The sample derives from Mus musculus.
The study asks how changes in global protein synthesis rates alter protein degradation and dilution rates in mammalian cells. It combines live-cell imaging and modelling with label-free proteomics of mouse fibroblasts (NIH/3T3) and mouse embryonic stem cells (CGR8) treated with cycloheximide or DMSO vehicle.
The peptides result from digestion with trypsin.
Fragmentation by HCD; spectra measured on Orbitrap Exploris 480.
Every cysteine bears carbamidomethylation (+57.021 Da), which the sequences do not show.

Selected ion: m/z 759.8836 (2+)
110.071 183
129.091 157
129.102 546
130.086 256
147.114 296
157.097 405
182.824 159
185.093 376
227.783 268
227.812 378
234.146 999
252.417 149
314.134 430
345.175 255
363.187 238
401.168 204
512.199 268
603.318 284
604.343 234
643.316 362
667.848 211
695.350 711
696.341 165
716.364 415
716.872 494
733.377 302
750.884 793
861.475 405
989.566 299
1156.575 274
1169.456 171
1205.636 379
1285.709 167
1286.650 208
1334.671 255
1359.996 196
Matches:
1. SPESEKKEQLESK, probability 99%
Formula: C63H107N17O26
Theoretical neutral mass: 1517.7573 Da
Matched intensity: 74%
Backbone bonds with an ion: 10 of 12
From protein: Squalene monooxygenase (Sqle, P52019)
Position in protein: 82-94
Neutral mass: 1517.753 Da
Residues the ladder does not order: E8-L10
What each peak is:
y1-H2O+ 129.102
y1-NH3+ 130.086
y1+ 147.114
a2+ 157.097
b2+ 185.093
y2+ 234.146
b3+ 314.134
y3-H2O+ 345.175
y3+ 363.187
b4+ 401.168
b5-H2O+ 512.199
y10++ 603.318
b11++ 643.316
y11++ 667.848
y12++ 716.364
y12++ iso1 716.872
y6+ 733.377
precursor-H2O++ 750.884
y7+ 861.475
y8+ 989.566
b10+ 1156.575
y10+ 1205.636
y11+ 1334.671